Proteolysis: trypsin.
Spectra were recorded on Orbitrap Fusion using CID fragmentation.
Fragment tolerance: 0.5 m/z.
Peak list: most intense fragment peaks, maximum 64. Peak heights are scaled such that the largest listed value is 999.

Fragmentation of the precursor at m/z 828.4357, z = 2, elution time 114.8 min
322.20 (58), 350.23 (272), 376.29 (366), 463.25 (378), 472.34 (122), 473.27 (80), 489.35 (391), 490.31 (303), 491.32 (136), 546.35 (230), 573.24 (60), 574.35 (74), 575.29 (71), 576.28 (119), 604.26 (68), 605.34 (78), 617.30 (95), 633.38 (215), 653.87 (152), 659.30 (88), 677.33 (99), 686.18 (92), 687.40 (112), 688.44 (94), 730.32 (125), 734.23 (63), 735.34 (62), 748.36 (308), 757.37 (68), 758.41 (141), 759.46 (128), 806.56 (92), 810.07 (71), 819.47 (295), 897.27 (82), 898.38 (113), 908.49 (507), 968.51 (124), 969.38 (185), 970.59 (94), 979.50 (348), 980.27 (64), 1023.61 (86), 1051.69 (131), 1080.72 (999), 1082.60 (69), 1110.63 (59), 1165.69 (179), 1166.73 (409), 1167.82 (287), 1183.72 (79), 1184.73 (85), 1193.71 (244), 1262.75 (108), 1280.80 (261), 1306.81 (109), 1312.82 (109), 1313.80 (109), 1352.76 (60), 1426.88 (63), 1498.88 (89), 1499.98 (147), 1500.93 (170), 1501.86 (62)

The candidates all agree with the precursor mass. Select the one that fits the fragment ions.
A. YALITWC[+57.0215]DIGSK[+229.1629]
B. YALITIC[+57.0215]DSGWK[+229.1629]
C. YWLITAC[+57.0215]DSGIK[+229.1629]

It is C, YWLITAC[+57.0215]DSGIK[+229.1629].

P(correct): 99%
Matched peaks: 322.20: a2 | 350.23: b2 | 376.29: y1 | 463.25: b3 | 472.34: y2-NH3 | 489.35: y2 | 546.35: y3 | 576.28: b4 | 633.38: y4 | 653.87: y10²⁺ | 659.30: b5-H2O | 677.33: b5 | 730.32: b6-H2O or y5-H2O | 748.36: y5 or b6 | 819.47: precursor-H2O²⁺ | 908.49: y6 | 979.50: y7 | 1023.61: b8 | 1080.72: y8 | 1082.60: a9 | 1110.63: b9 | 1193.71: y9 | 1262.75: b11-H2O | 1280.80: b11 | 1306.81: y10